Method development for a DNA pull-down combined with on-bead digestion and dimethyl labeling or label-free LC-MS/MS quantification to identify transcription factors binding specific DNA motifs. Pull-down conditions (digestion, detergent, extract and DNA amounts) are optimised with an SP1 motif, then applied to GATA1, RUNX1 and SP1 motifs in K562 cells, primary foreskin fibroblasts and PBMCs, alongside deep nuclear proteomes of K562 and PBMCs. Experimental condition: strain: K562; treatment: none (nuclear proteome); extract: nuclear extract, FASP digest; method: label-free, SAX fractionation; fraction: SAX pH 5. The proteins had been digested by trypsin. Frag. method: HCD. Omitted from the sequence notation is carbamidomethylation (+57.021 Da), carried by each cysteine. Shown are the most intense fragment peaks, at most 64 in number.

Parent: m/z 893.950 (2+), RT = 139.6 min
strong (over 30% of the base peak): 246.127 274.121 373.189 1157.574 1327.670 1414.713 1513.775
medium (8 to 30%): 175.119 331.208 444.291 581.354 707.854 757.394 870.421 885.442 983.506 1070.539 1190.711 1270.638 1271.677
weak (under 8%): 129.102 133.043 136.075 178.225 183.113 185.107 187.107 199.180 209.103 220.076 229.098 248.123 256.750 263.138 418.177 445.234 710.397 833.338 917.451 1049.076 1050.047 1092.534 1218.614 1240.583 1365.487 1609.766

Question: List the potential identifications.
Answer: CLVSGLSSLCEHLGVR (secure, 99%)

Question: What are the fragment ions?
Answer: {"a1": 133.04, "y1": 175.12, "int. VS": 187.11, "a2": 246.13, "b2": 274.12, "y3": 331.21, "b3": 373.19, "y4": 444.29, "y5": 581.35, "y13++": 707.85, "y6": 710.40, "y14++": 757.39, "y7": 870.42, "prec-NH3++": 885.44, "y8": 983.51, "y9": 1070.54, "y10": 1157.57, "y11": 1270.64, "y12": 1327.67, "y13": 1414.71, "y14": 1513.78}

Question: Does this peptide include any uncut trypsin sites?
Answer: No, none.

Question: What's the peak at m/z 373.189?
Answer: The ion observed at m/z 373.189 is b3. It represents the first 3 residues (CLV), charge 1+.

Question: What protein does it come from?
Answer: Sec1 family domain-containing protein 2 (SCFD2, Q8WU76), residues 218 to 233.